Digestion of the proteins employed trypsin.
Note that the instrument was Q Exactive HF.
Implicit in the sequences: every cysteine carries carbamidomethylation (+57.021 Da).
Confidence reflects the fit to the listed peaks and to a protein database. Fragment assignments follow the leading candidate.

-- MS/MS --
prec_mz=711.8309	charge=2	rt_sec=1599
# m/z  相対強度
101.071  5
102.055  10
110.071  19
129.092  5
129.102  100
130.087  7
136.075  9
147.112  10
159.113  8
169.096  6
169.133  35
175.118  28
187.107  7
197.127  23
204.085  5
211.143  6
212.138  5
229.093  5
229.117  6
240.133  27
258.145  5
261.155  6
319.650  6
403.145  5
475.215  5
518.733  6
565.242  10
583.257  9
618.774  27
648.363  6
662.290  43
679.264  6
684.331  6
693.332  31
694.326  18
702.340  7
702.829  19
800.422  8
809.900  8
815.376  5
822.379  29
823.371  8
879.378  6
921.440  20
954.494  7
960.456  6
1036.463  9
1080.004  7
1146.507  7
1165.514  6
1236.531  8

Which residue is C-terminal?
R = arginine.

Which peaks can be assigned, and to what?
y1 +R 175.118, y4 +CTE 565.242, y5 +K 693.332, y6 +E 822.379, y7 +V 921.440, y8 +D 1036.463, y8++ 518.733, y9 +E 1165.514, y9++ 583.257, y10 +A 1236.531, y10++ 618.774, y11++ +S 662.290, b2 +VS 187.107, b3 +A 258.145, b2-H2O 169.096, b3-H2O 240.133, a2 159.113, precursor-H2O++ 702.829, VE internal 229.117, SAED internal 403.145, Imm-E 102.055

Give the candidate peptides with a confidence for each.
VSAEDVEKCTER
Estimated confidence: 99%
Other candidates: nothing close

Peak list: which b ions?
b2 and b3.

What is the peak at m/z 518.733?
m/z 518.733 is y8++: the last 8 residues (DVEKCTER), charge 2+.

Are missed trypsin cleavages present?
The enzyme failed to cut after K8, giving a count of 1.